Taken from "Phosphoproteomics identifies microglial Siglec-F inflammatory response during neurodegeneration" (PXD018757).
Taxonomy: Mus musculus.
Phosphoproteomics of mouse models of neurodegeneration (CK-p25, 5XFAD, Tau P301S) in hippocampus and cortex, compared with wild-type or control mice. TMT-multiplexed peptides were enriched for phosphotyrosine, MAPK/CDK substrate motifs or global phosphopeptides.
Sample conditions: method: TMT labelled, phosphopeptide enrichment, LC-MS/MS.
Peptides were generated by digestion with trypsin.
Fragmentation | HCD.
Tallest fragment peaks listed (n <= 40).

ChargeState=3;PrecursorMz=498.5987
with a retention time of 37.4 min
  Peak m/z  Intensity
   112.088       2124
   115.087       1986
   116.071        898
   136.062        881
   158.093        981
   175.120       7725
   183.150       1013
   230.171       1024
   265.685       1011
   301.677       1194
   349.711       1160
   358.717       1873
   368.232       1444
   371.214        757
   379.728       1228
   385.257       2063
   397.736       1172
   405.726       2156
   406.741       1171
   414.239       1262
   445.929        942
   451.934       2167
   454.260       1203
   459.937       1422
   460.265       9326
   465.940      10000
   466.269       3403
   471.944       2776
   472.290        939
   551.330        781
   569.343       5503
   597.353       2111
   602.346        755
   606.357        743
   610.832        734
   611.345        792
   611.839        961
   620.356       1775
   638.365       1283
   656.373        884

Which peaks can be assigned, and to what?
y1 at 175.120, y3 at 385.257, y4 at 472.290, y5 at 569.343, b3 at 602.346, b3 2+ at 301.677, b4 2+ at 379.728, y1-NH3 at 158.093, y3-NH3 at 368.232, y5-H2O at 551.330, y6-H3PO4 at 638.365, y7-H3PO4 2+ at 397.736, b4-NH3 2+ at 371.214, b5-H3PO4 2+ at 414.239, b9-H3PO4 2+ at 611.345, precursor-H3PO4 3+ at 465.940, imm(R-NH3) at 112.088, intact tag at 230.171

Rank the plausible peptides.
(tmt)-TRDRS(ph)PSPLR (0.99)

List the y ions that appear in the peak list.
y1, y3, y4 and y5.

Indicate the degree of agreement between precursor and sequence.
Calculated m/z 498.5978 implies an error of +1.9 ppm.

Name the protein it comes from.
Calcium-regulated heat stable protein 1 (Carhsp1, Q9CR86), residues 27 to 36.